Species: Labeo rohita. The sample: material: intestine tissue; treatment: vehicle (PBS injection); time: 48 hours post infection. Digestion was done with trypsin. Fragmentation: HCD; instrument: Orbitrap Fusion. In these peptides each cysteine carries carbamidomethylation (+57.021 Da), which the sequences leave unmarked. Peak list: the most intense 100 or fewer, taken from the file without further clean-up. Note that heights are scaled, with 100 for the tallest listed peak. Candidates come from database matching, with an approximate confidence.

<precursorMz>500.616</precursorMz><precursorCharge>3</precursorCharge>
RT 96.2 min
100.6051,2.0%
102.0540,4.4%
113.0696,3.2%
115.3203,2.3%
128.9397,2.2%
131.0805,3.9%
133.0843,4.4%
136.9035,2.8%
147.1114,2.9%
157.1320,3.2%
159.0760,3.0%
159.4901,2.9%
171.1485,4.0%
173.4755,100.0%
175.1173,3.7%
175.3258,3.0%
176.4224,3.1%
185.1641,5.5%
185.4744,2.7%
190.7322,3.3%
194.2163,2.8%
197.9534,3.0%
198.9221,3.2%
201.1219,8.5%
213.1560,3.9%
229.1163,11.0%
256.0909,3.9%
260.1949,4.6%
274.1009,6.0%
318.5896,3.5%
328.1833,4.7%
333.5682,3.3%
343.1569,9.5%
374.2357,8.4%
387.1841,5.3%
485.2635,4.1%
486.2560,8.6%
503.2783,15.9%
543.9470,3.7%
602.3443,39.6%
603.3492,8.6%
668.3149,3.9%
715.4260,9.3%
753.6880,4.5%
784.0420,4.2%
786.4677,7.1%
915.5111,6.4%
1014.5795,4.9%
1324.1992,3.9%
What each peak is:
m/z 147.1114: y1 +K
m/z 260.1949: y2 +L
m/z 374.2357: y3 +N
m/z 503.2783: y4 +E
m/z 602.3443: y5 +V
m/z 715.4260: y6 +I
m/z 786.4677: y7 +A
m/z 915.5111: y8 +E
m/z 1014.5795: y9 +V
m/z 159.0760: b2 +GT
m/z 274.1009: b3 +D
m/z 387.1841: b4 +L
m/z 486.2560: b5 +V
m/z 485.2635: y4-H2O
m/z 256.0909: b3-H2O
m/z 131.0805: a2
m/z 328.1833: internal-DLV
m/z 343.1569: internal-VEN
m/z 102.0540: immonium E
m/z 603.3492: y5+i
Proposed sequence: GTDLVVEAIVENLK
Confidence: 99%
Runners-up: nothing close
Molecular formula: C66H114N16O23
Calculated mass: 1498.8243 Da
Explained intensity: 44%
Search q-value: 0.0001
Precursor neutral mass: 1498.826 Da
Residues the ladder does not order: G1-T2